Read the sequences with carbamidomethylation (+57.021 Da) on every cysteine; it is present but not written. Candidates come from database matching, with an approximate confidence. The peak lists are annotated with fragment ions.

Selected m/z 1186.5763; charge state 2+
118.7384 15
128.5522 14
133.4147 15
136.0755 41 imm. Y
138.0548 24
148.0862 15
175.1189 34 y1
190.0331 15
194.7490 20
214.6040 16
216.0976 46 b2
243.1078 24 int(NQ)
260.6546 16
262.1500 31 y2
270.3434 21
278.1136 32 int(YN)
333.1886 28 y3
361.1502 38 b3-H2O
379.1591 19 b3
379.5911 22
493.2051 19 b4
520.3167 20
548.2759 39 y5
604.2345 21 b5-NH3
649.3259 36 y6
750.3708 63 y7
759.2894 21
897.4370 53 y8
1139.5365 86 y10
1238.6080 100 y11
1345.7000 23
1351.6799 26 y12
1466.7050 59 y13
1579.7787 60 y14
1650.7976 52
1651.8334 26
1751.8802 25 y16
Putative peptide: NTYNQTALDIVNQFTTSQASR (99%)
Modified residues: none; Calculated mass: 2371.1404 Da; Precursor error: -1.0 ppm; Share of listed intensity explained: 72%; Backbone bonds with an ion: 16 of 20; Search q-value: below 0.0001; Protein match: Caskin-2 (CASKIN2, Q8WXE0); Residues: 251-271; Organism: Homo sapiens; Observed mass: 2371.138 Da

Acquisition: The sample originates from Homo sapiens. The sample: strain: VCaP; material: prostate cancer cell line. The peptides come from proteins digested with trypsin. Fragmentation: HCD; instrument: Q Exactive Plus.